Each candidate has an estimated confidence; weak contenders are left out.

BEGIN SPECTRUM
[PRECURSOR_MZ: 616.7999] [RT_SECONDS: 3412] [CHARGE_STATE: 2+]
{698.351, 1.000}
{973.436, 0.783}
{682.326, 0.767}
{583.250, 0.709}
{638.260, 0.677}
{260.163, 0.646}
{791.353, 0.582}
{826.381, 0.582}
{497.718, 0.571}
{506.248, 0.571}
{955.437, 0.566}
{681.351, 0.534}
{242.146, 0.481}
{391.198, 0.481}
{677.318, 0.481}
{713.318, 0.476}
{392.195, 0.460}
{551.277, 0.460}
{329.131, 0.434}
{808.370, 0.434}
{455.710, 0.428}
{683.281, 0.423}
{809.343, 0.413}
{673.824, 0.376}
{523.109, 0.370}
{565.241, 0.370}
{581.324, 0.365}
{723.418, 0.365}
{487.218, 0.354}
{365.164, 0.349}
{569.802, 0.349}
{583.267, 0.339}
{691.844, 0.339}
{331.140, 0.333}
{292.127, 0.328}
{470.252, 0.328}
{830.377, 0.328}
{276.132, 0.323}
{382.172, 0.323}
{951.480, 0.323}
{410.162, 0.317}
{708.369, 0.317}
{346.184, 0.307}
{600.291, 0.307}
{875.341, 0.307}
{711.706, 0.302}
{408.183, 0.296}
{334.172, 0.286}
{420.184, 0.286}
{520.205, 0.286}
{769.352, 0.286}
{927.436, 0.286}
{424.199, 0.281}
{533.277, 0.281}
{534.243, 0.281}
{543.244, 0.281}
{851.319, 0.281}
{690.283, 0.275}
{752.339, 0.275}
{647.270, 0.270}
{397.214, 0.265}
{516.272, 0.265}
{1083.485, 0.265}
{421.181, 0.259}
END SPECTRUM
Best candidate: VSSFNFSGFQI, probability 0.99
Modifications: none
Formula: C58H81N13O17
Calculated mass: 1231.5873 Da
Precursor error: -1.7 ppm
Explained intensity: 28%
Cleavages seen: 5 of 10
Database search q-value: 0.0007
Organism: Caulobacter vibrioides
Specificity: one end was not made by the enzyme
Peak identities: y6 698.351, b9 973.436, b6 682.326, y2 260.163, b8 826.381, b9-18 955.437, y5 551.277, b8-18 808.370, b8-17 809.343, internal-FSG 292.127, b7 769.352, y5-18 533.277, b7-17 752.339, b10-18 1083.485

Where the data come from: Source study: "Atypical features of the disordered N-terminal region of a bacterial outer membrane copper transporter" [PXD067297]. Species of origin: Caulobacter vibrioides NA1000. Experimental condition: strain: NA1000; medium: PYE. Peptides were generated by digestion with trypsin. The mass spectrometer was timsTOF Pro.